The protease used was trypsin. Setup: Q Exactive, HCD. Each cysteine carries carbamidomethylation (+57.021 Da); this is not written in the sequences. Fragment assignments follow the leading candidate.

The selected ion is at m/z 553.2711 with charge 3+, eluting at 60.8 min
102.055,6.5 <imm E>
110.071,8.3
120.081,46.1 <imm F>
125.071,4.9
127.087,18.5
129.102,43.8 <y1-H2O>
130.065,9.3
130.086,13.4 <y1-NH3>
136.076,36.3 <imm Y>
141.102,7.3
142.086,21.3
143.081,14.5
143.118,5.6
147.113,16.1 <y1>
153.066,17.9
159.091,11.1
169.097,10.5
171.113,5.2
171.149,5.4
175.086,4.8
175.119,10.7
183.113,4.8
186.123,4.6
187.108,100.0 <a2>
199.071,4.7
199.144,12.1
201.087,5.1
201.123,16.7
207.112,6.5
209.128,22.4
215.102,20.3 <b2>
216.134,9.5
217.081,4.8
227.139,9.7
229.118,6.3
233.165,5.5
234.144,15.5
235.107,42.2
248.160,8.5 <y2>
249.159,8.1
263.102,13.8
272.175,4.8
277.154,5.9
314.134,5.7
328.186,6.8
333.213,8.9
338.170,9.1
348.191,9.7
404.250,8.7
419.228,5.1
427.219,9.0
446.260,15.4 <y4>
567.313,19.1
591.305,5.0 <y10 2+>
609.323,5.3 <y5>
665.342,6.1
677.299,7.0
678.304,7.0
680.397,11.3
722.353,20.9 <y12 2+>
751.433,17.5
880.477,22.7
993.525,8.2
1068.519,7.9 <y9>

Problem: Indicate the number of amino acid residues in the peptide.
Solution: Length: 14 residues.

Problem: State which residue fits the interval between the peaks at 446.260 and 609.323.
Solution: The match is tyrosine (Y): gap 163.063, residue mass 163.063.

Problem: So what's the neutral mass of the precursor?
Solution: Computed: 1656.791 Da. Method: (m/z − 1.00728) × 3.

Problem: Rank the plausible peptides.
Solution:
1) DVDFIDESKYPTTK (prob. 0.99)

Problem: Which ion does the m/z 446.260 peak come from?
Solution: For m/z 446.260, the assignment is y4: the last 4 residues (PTTK), charge 1+.

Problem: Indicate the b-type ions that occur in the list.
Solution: b2.

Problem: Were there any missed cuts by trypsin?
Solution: 1 skipped, after K9.

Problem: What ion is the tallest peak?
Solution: At m/z 187.108: a2, corresponding to the first 2 residues (DV), charge 1+, minus CO.